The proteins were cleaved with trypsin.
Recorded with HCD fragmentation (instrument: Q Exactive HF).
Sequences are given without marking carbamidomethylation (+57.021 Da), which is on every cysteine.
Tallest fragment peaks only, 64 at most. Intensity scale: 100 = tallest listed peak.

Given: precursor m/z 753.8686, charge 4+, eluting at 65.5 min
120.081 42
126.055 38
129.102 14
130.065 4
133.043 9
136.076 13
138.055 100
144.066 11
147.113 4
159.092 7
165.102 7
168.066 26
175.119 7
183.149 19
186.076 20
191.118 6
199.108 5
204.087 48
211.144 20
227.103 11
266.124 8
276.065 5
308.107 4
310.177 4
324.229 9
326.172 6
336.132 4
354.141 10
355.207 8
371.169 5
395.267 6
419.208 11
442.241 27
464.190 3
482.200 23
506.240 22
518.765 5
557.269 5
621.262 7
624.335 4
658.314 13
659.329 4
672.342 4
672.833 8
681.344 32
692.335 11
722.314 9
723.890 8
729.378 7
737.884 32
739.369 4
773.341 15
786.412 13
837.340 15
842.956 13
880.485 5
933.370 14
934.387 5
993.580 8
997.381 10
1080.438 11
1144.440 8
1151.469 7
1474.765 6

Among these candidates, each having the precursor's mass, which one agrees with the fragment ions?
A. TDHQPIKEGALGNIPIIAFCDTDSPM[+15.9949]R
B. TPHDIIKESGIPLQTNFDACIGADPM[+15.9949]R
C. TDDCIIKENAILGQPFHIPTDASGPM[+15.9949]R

A, that is, TDHQPIKEGALGNIPIIAFCDTDSPM[+15.9949]R. Matching b and y ions: 15 for A, 3 for B and 3 for C.

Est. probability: 99%
Peak assignments: imm(F) = 120.081; imm(C(cam)) = 133.043; y1 = 175.119; internal IPI = 324.229; b3-H2O = 336.132; b3 = 354.141; y3-CH4SO = 355.207; internal PIIA = 395.267; y3 = 419.208; y4-CH4SO = 442.241; b4-H2O = 464.190; b4 = 482.200; y4 = 506.240; y5-CH4SO = 557.269; y5 = 621.262; y6-CH4SO = 658.314; b13-H2O++ = 672.342; b13-NH3++ = 672.833; b13++ = 681.344; b6 = 692.335; y6 = 722.314; b14-NH3++ = 729.378; b14++ = 737.884; y7-CH4SO = 773.341; b15++ = 786.412; y7 = 837.340; b16++ = 842.956; y8-CH4SO = 933.370; y9-CH4SO = 1080.438; y9 = 1144.440; b14 = 1474.765